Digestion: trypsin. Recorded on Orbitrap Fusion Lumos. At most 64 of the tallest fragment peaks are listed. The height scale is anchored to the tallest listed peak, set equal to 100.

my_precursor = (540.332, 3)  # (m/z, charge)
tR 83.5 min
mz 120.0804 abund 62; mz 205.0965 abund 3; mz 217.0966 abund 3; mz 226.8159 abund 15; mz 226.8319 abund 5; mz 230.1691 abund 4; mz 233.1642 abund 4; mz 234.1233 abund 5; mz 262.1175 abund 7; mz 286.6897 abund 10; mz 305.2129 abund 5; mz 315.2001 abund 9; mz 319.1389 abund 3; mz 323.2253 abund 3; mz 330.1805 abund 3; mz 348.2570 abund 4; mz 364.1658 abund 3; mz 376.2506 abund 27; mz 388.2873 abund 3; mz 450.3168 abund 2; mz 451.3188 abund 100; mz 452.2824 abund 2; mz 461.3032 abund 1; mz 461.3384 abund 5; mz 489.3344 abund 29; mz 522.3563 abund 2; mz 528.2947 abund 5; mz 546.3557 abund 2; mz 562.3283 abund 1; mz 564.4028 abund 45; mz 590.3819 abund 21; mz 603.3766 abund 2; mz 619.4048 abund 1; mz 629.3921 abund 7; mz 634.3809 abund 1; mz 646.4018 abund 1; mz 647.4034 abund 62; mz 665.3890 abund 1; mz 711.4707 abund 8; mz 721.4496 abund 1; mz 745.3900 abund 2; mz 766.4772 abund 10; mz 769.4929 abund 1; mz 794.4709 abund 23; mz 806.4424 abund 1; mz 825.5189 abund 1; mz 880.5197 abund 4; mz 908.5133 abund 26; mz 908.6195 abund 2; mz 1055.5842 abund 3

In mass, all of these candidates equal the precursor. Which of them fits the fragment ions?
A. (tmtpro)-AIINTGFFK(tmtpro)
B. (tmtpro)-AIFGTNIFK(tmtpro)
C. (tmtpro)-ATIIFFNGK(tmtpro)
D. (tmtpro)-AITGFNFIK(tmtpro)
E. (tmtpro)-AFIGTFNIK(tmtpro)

(tmtpro)-AITGFNFIK(tmtpro), listed as D. Ion matches (b and y): 3 for A, 7 for B, 3 for C, 11 for D and 6 for E.

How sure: very high, 99%
Matched peaks:
| m/z | ion |
|---|---|
| 451.3188 | y1 |
| 120.0804 | Imm-F |
| 647.4034 | b4 |
| 564.4028 | y2 |
| 489.3344 | b2 |
| 376.2506 | b1 |
| 908.5133 | b6 |
| 794.4709 | b5 |
| 590.3819 | b3 |
| 766.4772 | a5 |
| 711.4707 | y3 |
| 262.1175 | internal FN |
| 629.3921 | b4-H2O |
| 305.2129 | intact tag |
| 461.3384 | a2 |
| 234.1233 | internal FN-CO |
| 348.2570 | a1 |
| 880.5197 | a6 |
| 319.1389 | internal GFN |
| 205.0965 | internal GF |
| 1055.5842 | b7 |
| 825.5189 | y4 |
| 619.4048 | a4 |